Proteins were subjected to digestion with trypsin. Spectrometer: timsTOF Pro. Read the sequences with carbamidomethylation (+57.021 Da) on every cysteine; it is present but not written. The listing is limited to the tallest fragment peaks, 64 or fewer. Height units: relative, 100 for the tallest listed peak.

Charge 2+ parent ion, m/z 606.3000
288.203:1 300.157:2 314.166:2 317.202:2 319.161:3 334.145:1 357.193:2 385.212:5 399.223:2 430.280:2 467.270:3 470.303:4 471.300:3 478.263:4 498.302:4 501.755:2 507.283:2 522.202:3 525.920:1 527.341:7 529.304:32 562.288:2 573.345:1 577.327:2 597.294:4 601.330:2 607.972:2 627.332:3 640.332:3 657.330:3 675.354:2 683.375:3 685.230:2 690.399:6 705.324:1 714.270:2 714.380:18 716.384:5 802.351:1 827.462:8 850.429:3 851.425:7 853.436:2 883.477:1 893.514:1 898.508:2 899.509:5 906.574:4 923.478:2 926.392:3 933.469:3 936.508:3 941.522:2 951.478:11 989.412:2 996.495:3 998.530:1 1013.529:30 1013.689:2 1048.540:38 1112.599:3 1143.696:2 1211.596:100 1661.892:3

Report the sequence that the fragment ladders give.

Precursor m/z = 606.3000, charge = 2+, neutral mass = 1210.585 Da.

The y ladder begins at 19.018 (water plus a proton) and is read from the C-terminus:
y2 288.203: +269.185 = a gap that may be L/I + R (this step gives no order)
y4 430.280: +142.077 = tentatively A + A
y6 690.399: +260.119 = a gap that may be L/I + M(+15.99), or P + Y (this step gives no order)
y7 850.429: +160.030 = C(+57.02)
y8 951.478: +101.049 = T
y9 1048.540: +97.062 = P
How far from the last y ion to MH+? 163.05 = Y

Partial sequence: YPTC{260.119}{142.077}{269.185}.

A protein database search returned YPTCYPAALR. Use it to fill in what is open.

YP weighs 260.116, for the gap of 260.119.
AA weighs 142.074, for the gap of 142.077.
LR weighs 269.185, for the gap of 269.185.
Calculated mass 1210.580 Da; observed 1210.585 Da.

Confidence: confident, 99%
Assigned peaks: y2+ 288.203, y4+ 430.280, b4+ 522.202, prec-H2O++ 597.294, y6+ 690.399, y7+ 850.429, y8-H2O+ 933.469, y8+ 951.478, y9+ 1048.540, prec+ 1211.596
Apparently also in the isolation window: VVDALGQPIDGK (2+), giving y3+ 319.161, b4+ 385.212, y5+ 529.304, b7+ 683.375, y7+ 714.380, y8+ 827.462, b9+ 893.514, y9+ 898.508, y10+ 1013.529, y11+ 1112.599